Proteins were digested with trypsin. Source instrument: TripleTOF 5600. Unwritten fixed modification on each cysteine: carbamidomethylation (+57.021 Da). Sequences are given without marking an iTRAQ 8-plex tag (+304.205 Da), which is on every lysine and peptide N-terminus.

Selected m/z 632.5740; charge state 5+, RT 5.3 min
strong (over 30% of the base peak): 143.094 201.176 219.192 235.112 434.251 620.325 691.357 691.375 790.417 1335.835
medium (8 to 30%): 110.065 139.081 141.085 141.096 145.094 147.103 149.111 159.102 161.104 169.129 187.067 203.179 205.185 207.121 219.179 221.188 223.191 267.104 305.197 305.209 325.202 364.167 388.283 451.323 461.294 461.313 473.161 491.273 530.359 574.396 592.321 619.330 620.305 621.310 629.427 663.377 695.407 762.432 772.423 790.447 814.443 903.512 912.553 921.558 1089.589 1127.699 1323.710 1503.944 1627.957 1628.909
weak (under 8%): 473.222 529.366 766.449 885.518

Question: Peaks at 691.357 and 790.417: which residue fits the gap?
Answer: The gap is 99.060, which matches valine (V), residue mass 99.068.

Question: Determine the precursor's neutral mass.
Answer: 3157.834 Da; that is (m/z − 1.00728) times 5.

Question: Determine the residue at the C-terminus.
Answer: Aspartate, written D.

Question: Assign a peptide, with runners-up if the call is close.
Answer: EGEAVIKPVPHEHKKED
P(correct): 99%

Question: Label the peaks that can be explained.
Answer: 434.251 b1 | 491.273 b2 | 592.321 a3 | 620.325 b3 | 629.427 int. KPV | 691.357 b4 | 762.432 a5 | 772.423 b5-H2O | 790.417 b5 | 814.443 y8^2+ | 903.512 b6 | 1127.699 y4 | 1335.835 b7

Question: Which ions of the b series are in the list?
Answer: b1, b2, b3, b4, b5, b6 and b7.

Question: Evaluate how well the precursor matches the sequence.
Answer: Error in ppm: +5.2 (calculated m/z 632.5707).